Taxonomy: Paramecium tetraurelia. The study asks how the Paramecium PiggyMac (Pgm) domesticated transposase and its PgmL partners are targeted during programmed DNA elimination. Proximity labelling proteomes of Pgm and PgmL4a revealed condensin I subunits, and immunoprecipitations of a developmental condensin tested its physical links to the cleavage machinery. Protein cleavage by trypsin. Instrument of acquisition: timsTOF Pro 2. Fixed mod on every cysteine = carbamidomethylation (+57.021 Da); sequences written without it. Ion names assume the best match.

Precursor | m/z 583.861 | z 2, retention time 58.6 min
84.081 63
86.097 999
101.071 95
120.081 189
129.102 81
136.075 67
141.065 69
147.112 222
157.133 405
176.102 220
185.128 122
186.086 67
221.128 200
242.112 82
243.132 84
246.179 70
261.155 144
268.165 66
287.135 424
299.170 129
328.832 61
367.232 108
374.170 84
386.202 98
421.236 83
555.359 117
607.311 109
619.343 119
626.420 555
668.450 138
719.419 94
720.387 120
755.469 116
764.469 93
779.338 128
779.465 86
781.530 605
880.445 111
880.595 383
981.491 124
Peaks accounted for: 84.081 -> K-NH3 immonium; 86.097 -> L/I immonium; 101.071 -> a1; 129.102 -> y1-H2O; 147.112 -> y1; 186.086 -> b2; 246.179 -> y2; 299.170 -> b3; 626.420 -> y6; 720.387 -> b7-NH3; 755.469 -> y7
First choice: QGILEPVIAVK
Estimated confidence: 99%
Other candidates: nothing close
Modified residues: none; Share of listed intensity explained: 35%; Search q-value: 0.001; Residues whose order the peaks leave open: Q1-G2, P6-A9